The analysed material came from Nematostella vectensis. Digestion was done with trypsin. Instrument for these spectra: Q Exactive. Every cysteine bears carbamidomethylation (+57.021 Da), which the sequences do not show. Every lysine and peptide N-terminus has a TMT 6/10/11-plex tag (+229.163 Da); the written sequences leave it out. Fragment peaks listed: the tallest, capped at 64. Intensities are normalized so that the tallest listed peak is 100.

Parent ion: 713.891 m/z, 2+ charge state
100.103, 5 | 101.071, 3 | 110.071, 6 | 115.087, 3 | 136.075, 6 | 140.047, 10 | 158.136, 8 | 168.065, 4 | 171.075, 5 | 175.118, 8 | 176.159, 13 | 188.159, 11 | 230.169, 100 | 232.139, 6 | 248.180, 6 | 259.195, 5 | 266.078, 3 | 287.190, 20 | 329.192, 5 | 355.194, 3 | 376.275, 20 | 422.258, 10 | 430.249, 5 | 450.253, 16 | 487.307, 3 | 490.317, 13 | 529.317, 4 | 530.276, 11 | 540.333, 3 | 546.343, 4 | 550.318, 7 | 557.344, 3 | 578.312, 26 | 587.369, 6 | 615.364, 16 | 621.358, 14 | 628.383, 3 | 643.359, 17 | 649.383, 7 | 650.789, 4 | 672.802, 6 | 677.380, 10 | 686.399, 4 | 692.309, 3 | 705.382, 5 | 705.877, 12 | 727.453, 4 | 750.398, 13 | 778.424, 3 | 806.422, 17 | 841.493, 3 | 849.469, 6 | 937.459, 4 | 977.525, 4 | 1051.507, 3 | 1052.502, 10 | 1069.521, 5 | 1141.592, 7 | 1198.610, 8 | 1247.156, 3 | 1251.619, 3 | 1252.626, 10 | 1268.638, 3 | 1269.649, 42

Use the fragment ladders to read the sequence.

For precursor m/z 713.891 and charge 2+: neutral mass 1425.767 Da.

The y ladder begins at 19.018 (water plus a proton) and is read from the C-terminus:
y1 376.275: +357.257 = K(+229.16)
y2 490.317: +114.042 = N
y3 621.358: +131.041 = M
y4 750.398: +129.040 = E
y5 849.469: +99.071 = V
y6 977.525: +128.056 = Q
Last y -> MH+ (whole peptide): 449.25 = a gap, perhaps G + Y, after taking off the terminal +229.16

b ions read from the N-terminal end; the starting point is a proton (1.007):
b1 287.190: +286.183 = G with the terminal +229.16
b2 450.253: +163.063 = Y
b3 578.312: +128.059 = Q
b4 677.380: +99.068 = V
b5 806.422: +129.042 = E
b6 937.459: +131.037 = M
b7 1051.507: +114.048 = N
Difference between MH+ less water and the last b ion: 357.26 = K(+229.16)

The spectrum is assigned to GYQVEMNK, calculated mass 1425.769 Da.

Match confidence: very high
Peak annotations: 101.071 Imm-Q | 136.075 Imm-Y | 230.169 cleaved tag | 259.195 a1 | 287.190 b1 | 376.275 y1 | 422.258 a2 | 450.253 b2 | 490.317 y2 | 550.318 a3 | 578.312 b3 | 621.358 y3 | 649.383 a4 | 677.380 b4 | 705.382 parent-NH3++ | 750.398 y4 | 778.424 a5 | 806.422 b5 | 849.469 y5 | 937.459 b6 | 977.525 y6 | 1051.507 b7